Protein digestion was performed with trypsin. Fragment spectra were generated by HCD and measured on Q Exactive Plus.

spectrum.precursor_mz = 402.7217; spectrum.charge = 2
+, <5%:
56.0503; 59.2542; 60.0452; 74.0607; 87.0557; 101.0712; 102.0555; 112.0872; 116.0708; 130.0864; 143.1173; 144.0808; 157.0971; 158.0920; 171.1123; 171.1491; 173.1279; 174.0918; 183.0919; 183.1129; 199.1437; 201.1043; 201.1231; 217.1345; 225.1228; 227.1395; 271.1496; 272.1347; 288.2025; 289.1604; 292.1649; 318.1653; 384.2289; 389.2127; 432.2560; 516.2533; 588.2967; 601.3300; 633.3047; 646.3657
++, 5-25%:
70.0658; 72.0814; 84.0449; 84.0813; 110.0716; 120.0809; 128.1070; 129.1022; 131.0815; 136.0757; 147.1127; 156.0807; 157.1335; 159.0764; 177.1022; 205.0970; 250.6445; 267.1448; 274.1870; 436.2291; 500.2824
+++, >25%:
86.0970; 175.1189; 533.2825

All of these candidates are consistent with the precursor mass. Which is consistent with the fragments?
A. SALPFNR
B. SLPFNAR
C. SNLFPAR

Final answer: A, SALPFNR. b and y ions that find a matching peak: 7 for A, 2 for B and 1 for C.

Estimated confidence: almost certain, 99%
Assigned peaks: 86.0970 (imm L/I) | 533.2825 (y4) | 175.1189 (y1) | 70.0658 (imm P) | 159.0764 (b2) | 131.0815 (a2) | 120.0809 (imm F) | 267.1448 (y4^2+) | 436.2291 (y3) | 646.3657 (y5) | 516.2533 (y4-NH3) | 60.0452 (a1) | 158.0920 (y1-NH3) | 289.1604 (y2) | 112.0872 (imm R-NH3) | 272.1347 (y2-NH3) | 87.0557 (imm N) | 271.1496 (y2-H2O)